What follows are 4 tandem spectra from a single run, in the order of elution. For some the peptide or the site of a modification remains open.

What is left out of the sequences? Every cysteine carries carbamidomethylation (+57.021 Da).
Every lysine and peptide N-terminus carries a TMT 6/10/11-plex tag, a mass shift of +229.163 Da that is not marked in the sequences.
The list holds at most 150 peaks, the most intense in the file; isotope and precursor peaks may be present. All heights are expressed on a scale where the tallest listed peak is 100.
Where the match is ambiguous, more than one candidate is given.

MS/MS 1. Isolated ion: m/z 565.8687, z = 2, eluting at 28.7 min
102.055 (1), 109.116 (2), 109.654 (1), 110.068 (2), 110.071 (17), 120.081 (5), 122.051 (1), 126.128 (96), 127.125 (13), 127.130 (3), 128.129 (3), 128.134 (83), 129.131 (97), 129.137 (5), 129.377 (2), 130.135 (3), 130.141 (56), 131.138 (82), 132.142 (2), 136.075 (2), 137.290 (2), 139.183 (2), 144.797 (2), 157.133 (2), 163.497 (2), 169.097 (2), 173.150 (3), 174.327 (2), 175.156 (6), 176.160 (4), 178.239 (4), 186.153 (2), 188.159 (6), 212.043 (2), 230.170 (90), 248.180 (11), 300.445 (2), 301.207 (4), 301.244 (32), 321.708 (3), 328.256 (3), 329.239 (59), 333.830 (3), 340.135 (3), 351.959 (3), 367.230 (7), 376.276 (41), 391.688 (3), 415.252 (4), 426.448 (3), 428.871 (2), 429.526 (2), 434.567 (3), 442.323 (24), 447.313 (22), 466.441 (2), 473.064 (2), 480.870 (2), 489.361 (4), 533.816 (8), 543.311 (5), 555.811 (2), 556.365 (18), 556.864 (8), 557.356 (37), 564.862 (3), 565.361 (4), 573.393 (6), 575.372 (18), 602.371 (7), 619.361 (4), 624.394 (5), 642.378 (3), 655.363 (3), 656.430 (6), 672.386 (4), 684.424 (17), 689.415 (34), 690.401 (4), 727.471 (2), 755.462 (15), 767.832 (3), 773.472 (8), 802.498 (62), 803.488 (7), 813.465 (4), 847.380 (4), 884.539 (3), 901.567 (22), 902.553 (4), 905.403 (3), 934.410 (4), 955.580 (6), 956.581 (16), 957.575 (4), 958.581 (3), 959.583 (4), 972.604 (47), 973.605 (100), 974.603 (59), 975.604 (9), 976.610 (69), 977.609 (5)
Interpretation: unknown
Measured neutral mass: 1129.723 Da

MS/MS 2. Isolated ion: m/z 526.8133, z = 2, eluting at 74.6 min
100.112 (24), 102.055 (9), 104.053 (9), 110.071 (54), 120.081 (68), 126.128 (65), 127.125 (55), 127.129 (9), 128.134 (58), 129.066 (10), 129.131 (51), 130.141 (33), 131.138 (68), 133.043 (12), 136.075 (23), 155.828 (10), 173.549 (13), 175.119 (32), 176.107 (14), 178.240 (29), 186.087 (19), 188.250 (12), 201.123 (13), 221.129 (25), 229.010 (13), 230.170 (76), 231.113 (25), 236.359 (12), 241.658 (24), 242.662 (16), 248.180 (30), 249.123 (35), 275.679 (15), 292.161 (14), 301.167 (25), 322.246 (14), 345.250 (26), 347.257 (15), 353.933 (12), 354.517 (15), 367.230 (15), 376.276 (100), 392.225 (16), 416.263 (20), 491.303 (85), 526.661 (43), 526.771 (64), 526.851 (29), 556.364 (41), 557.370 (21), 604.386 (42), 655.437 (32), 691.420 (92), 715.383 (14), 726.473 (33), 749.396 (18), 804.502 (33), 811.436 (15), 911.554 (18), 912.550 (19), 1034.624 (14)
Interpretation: unassigned
Measured neutral mass: 1051.612 Da

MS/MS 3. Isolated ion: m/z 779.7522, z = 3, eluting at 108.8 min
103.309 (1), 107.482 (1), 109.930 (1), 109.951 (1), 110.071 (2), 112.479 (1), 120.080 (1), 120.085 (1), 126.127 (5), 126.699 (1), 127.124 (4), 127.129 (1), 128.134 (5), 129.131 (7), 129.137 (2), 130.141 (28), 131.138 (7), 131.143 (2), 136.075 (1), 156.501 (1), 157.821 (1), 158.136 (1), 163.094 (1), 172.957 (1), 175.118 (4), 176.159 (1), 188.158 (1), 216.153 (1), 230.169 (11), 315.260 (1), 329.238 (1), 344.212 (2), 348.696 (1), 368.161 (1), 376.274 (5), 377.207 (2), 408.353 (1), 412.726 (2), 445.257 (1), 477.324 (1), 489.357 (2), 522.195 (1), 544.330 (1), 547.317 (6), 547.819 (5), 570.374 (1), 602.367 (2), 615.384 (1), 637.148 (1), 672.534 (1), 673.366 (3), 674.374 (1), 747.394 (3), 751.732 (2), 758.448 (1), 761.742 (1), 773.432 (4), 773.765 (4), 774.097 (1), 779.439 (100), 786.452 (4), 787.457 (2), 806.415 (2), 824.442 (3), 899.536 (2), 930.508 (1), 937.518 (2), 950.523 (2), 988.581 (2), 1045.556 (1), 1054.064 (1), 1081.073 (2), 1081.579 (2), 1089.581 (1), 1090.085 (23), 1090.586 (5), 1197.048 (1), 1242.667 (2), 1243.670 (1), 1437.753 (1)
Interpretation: no confident match
Measured neutral mass: 2336.235 Da

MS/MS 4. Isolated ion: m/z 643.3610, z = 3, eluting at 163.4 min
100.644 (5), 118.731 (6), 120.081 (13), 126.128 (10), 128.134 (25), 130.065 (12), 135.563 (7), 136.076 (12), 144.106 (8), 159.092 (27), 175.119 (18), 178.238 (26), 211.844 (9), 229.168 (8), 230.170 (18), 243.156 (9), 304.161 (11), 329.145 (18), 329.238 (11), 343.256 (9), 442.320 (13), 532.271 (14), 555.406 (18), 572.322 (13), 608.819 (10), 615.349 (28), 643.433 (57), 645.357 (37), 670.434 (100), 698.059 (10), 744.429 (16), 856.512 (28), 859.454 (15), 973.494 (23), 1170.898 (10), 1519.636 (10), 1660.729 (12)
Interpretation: no reliable match
Measured neutral mass: 1927.061 Da

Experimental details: Taxonomy: Felis catus. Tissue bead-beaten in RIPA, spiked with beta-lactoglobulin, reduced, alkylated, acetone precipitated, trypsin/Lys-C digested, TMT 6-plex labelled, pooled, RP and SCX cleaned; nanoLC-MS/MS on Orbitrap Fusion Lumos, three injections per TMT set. The sample: material: kidney medulla. Digested with trypsin. MS used: Orbitrap Fusion Lumos.